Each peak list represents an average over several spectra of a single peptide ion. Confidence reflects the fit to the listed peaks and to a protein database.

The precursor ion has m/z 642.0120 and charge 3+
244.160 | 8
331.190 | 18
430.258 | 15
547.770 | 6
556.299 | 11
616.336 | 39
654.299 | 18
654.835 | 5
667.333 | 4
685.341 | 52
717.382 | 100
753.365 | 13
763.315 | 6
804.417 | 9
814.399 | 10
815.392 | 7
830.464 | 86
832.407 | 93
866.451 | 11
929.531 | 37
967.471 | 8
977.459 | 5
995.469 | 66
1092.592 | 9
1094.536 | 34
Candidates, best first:
1. KAQVEEFYVITWVSPK [0.99]
Mods: none
Chemical formula: C92H138N20O25
Theoretical neutral mass: 1923.0142 Da
Intensity explained: 93%
Bonds covered: 10 of 15
Fragment assignments:
244.160 → y2
331.190 → y3
430.258 → y4
616.336 → y5
717.382 → y6
830.464 → y7
929.531 → y8
1092.592 → y9
556.299 → b5
685.341 → b6
832.407 → b7
995.469 → b8
1094.536 → b9
547.770 → b9(2+)
654.835 → b11(2+)
667.333 → b6-18
814.399 → b7-18
977.459 → b8-18
804.417 → a7
967.471 → a8
815.392 → b7-18 13C

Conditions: Organism: Zea mays. Acquired with CID fragmentation.